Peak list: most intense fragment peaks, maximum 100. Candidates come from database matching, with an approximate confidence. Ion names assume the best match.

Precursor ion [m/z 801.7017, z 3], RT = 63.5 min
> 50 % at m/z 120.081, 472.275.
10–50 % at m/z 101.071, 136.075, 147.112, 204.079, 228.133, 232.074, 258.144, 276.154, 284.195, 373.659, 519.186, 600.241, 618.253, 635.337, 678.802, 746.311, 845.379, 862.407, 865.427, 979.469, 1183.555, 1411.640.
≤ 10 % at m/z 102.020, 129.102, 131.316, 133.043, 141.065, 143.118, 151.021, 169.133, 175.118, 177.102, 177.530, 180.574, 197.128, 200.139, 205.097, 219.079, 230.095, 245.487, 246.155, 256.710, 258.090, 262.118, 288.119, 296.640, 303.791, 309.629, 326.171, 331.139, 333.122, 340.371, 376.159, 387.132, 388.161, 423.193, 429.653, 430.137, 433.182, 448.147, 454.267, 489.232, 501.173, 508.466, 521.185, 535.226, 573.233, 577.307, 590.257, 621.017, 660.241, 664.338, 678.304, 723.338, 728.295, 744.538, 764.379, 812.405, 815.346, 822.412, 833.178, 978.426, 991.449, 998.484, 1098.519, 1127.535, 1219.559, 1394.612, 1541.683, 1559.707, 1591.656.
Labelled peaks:
147.112,y1
276.154,y2
472.275,y4
635.337,y5
764.379,y6
865.427,y7
979.469,y8
1183.555,y10
1411.640,y13
232.074,b2
333.122,b3
448.147,b4
519.186,b5
618.253,b6
746.311,b7
845.379,b8
129.102,y1-H2O
258.144,y2-H2O
454.267,y4-H2O
1394.612,y13-NH3
1541.683,y14-NH3
430.137,b4-H2O
501.173,b5-H2O
600.241,b6-H2O
728.295,b7-H2O
133.043,a1
204.079,a2
590.257,a6
169.133,PV-CO internal
177.102,FG-CO internal
197.128,PV internal
200.139,VQ-CO internal
205.097,FG internal
228.133,VQ internal
262.118,FN internal
288.119,ATD internal
326.171,PVE internal
376.159,FGGN internal
433.182,NGFN internal
489.232,EYPV internal
101.071,immonium Q
120.081,immonium F
136.075,immonium Y
Top candidate: C[+57.0215]ATDAVQVFGGNGFNTEYPVEK (99%)
Matched intensity: 67%; Bonds covered: 16 of 21; Protein match: Medium-chain specific acyl-CoA dehydrogenase, mitochondrial (LOC116293802, A0A6P8HX40); Observed mass: 2402.083 Da

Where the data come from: The analysed material came from Actinia fragacea. Experimental condition: material: nematocysts; extract: SDT buffer protein extract, trypsin digest. The protease here was trypsin. Source instrument: Q Exactive HF.